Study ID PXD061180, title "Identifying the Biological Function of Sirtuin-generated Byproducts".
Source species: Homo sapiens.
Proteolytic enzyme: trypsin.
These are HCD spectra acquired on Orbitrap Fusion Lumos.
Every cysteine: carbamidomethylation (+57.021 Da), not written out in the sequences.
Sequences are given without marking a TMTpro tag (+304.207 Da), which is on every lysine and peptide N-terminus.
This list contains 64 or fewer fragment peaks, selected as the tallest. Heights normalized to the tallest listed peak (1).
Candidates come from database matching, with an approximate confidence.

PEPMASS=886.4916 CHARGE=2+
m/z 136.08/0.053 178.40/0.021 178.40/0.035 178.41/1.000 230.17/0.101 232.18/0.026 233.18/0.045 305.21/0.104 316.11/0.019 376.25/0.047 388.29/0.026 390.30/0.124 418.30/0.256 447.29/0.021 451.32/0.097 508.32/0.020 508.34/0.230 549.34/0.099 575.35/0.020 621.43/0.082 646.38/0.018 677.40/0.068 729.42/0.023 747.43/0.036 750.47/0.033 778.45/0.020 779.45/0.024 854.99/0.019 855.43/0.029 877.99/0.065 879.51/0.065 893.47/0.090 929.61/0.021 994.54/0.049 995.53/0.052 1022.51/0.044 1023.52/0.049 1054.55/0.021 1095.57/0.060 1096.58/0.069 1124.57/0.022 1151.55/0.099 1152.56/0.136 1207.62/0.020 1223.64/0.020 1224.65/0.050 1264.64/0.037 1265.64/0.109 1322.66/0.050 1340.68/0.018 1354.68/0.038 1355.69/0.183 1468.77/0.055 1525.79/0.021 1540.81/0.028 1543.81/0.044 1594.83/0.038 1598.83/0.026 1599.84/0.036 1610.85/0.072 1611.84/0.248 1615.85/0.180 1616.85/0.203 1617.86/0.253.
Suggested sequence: IMQTDEEIGK
Match probability: 99%
Competing matches: nothing close
Modified residues: only the fixed ones
Mass error: +0.2 ppm
Share of listed intensity explained: 35%
From protein: Dr1-associated corepressor (DRAP1, Q14919)
Protein's organism: Homo sapiens
Measured neutral mass: 1770.969 Da
Order taken from the database: none
Identified fragments:
m/z 136.08/0.053[unknown] 178.40/0.021[unknown] 178.40/0.035[unknown] 178.41/1.000[unknown] 230.17/0.101[unknown] 232.18/0.026[unknown] 233.18/0.045[unknown] 305.21/0.104[cleaved tag] 316.11/0.019[unknown] 376.25/0.047[unknown] 388.29/0.026[unknown] 390.30/0.124[a1] 418.30/0.256[b1] 447.29/0.021[unknown] 451.32/0.097[y1] 508.32/0.020[unknown] 508.34/0.230[y2] 549.34/0.099[b2] 575.35/0.020[unknown] 621.43/0.082[y3] 646.38/0.018[unknown] 677.40/0.068[b3] 729.42/0.023[unknown] 747.43/0.036[unknown] 750.47/0.033[y4] 778.45/0.020[b4] 779.45/0.024[unknown] 854.99/0.019[unknown] 855.43/0.029[unknown] 877.99/0.065[prec-NH3^2] 879.51/0.065[y5] 893.47/0.090[b5] 929.61/0.021[unknown] 994.54/0.049[y6] 995.53/0.052[y6+i] 1022.51/0.044[b6] 1023.52/0.049[b6+i] 1054.55/0.021[unknown] 1095.57/0.060[unknown] 1096.58/0.069[unknown] 1124.57/0.022[unknown] 1151.55/0.099[b7] 1152.56/0.136[b7+i] 1207.62/0.020[unknown] 1223.64/0.020[y8] 1224.65/0.050[unknown] 1264.64/0.037[b8] 1265.64/0.109[unknown] 1322.66/0.050[unknown] 1340.68/0.018[unknown] 1354.68/0.038[y9] 1355.69/0.183[unknown] 1468.77/0.055[unknown] 1525.79/0.021[unknown] 1540.81/0.028[unknown] 1543.81/0.044[unknown] 1594.83/0.038[unknown] 1598.83/0.026[unknown] 1599.84/0.036[unknown] 1610.85/0.072[unknown] 1611.84/0.248[unknown] 1615.85/0.180[unknown] 1616.85/0.203[unknown] 1617.86/0.253[unknown].